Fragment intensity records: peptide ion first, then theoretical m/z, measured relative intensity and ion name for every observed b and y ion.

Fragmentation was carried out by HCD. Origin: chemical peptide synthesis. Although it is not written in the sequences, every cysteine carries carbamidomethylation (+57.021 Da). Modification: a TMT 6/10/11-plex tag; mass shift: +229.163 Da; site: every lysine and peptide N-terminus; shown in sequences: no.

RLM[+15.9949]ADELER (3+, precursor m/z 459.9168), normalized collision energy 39
[175.119,100] (y1)
[546.288,36] (y4)
[417.246,32] (y3)
[481.252,23] (b6²⁺)
[661.315,23] (y5)
[416.731,18] (b5²⁺)
[193.639,14] (b1²⁺)
[732.352,14] (y6)
[304.162,12] (y2)
[537.794,6] (b7²⁺)
[602.316,6] (b8²⁺)
[250.181,2] (b2²⁺)
[386.271,2] (b1)
[209.126,1] (y3²⁺)
[323.699,1] (b3²⁺)
[499.355,1] (b2)
[961.497,1] (b6)

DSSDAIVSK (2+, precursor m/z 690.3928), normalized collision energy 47
[634.288,100] (b4)
[705.325,52] (b5)
[345.197,33] (b1)
[463.308,24] (y2)
[376.276,21] (y1)
[818.409,15] (b6)
[562.376,13] (y3)
[432.229,11] (b2)
[519.261,7] (b3)
[746.497,4] (y5)
[675.460,3] (y4)
[917.478,3] (b7)
[1035.588,2] (y8)

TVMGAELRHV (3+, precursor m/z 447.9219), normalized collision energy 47
[331.218,100] (b1)
[430.286,69] (b2)
[255.145,27] (y2)
[618.348,20] (b4)
[561.327,17] (b3)
[524.330,12] (y4)
[411.246,6] (y3)
[653.373,5] (y5)
[781.432,5] (y7)
[118.086,4] (y1)
[689.385,3] (b5)
[818.428,3] (b6)
[724.410,2] (y6)
[262.669,1] (y4²⁺)

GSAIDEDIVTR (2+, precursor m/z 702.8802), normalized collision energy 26
[917.441,100] (b7)
[488.319,95] (y4)
[673.372,59] (b5)
[732.389,52] (y6)
[175.119,23] (y1)
[1030.525,16] (b8)
[1129.594,15] (b9)
[603.346,13] (y5)
[1230.641,12] (b10)
[802.414,11] (b6)
[1031.537,11] (y9)
[558.345,9] (b4)
[445.261,8] (b3)
[847.416,8] (y7)
[287.192,6] (b1)
[1118.569,6] (y10)
[375.235,5] (y3)
[960.500,5] (y8)
[276.167,4] (y2)
[374.224,4] (b2)

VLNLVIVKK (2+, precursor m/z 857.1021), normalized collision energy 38
[329.239,100] (b1)
[669.450,88] (b4)
[556.366,84] (b3)
[768.518,80] (b5)
[945.686,72] (y4)
[376.276,61] (y1)
[733.534,61] (y2)
[832.602,60] (y3)
[1044.755,54] (y5)
[442.323,53] (b2)
[881.602,51] (b6)
[1384.966,44] (y8)
[980.671,33] (b7)
[1271.881,27] (y7)
[1157.839,22] (y6)
[692.986,20] (y8²⁺)
[473.347,18] (y4²⁺)
[636.444,14] (y7²⁺)

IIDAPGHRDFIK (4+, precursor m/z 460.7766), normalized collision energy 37
[571.365,100] (b3)
[599.848,75] (y8²⁺)
[551.322,72] (y7²⁺)
[376.276,31] (y1)
[400.235,29] (y8³⁺)
[343.254,27] (b1)
[456.338,21] (b2)
[522.811,18] (y6²⁺)
[642.402,17] (b4)
[489.360,7] (y2)
[454.282,5] (y5²⁺)
[602.835,5] (b9²⁺)
[635.367,5] (y9²⁺)
[636.428,5] (y3)
[348.877,4] (y6³⁺)
[751.455,3] (y4)
[676.370,2] (b10²⁺)
[692.880,2] (y10²⁺)
[367.884,1] (y7³⁺)
[423.914,1] (y9³⁺)